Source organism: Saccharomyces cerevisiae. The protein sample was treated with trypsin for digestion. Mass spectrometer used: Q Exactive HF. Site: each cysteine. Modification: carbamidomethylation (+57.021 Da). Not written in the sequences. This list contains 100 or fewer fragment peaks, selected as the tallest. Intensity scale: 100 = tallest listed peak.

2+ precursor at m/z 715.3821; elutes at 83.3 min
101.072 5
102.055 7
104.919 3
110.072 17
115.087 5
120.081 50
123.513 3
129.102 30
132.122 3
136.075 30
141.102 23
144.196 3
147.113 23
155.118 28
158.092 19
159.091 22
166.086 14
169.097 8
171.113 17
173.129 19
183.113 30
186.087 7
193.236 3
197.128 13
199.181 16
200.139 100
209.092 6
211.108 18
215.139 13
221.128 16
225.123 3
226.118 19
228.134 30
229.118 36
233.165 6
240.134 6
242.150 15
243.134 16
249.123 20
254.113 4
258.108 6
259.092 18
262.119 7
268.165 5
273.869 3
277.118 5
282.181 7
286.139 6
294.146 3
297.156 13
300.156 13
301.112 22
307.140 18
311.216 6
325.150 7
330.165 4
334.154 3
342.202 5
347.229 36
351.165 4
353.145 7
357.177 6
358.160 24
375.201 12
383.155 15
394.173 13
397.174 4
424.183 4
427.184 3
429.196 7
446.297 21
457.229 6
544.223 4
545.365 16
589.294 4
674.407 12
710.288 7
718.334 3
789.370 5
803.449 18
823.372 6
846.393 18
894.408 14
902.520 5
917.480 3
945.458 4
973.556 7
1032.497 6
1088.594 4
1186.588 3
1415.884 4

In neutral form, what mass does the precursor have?
1428.750 Da; that is (m/z − 1.00728) times 2.

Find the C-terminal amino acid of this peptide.
K (lysine).

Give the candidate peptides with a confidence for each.
1. NLNDAVEEVVSLK - 0.99

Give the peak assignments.
102.055 (Imm-E), 129.102 (y1-H2O), 147.113 (y1), 200.139 (a2), 211.108 (b2-NH3), 228.134 (b2), 286.139 (internal DAV), 300.156 (internal AVE), 301.112 (internal NDA), 325.150 (b3-NH3), 347.229 (y3), 358.160 (internal VEE), 429.196 (internal AVEE), 446.297 (y4), 457.229 (internal VEEV), 545.365 (y5), 674.407 (y6), 803.449 (y7), 902.520 (y8), 973.556 (y9)

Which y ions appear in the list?
y1, y3, y4, y5, y6, y7, y8 and y9.